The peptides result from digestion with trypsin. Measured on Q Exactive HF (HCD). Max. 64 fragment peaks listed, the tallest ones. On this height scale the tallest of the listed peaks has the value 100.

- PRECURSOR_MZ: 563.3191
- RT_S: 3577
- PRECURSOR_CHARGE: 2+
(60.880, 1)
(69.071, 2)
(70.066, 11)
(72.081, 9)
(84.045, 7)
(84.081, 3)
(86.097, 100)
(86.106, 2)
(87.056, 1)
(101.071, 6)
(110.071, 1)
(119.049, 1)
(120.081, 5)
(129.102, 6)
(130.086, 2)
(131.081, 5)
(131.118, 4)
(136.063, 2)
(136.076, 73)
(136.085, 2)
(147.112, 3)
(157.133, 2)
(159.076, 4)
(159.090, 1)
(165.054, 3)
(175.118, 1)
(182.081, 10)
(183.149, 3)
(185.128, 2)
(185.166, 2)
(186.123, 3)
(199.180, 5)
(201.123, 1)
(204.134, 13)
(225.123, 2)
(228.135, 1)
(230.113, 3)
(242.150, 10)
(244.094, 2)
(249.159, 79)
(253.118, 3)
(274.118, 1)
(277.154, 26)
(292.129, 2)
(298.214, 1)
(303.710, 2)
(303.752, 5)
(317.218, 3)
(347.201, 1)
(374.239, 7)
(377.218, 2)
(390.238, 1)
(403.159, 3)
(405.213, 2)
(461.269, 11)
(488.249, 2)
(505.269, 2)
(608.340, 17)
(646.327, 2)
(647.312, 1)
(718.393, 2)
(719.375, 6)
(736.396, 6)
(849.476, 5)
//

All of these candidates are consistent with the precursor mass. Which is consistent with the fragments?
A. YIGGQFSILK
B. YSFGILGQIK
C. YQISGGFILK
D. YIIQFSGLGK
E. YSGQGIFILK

D: YIIQFSGLGK.

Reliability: very high
Peak annotations:
84.05	immonium Q-NH3
84.08	immonium K-NH3
86.10	immonium L/I
101.07	immonium Q
120.08	immonium F
129.10	y1-H2O
130.09	y1-NH3
136.08	immonium Y
147.11	y1
186.12	y2-H2O
204.13	y2
228.14	int GLG
242.15	int IQ
249.16	a2
274.12	int FSG-H2O
277.15	b2
292.13	int FSG
317.22	y3
374.24	y4
390.24	b3
405.21	int FSGL
461.27	y5
608.34	y6
718.39	y7-H2O
719.38	y7-NH3
736.40	y7
849.48	y8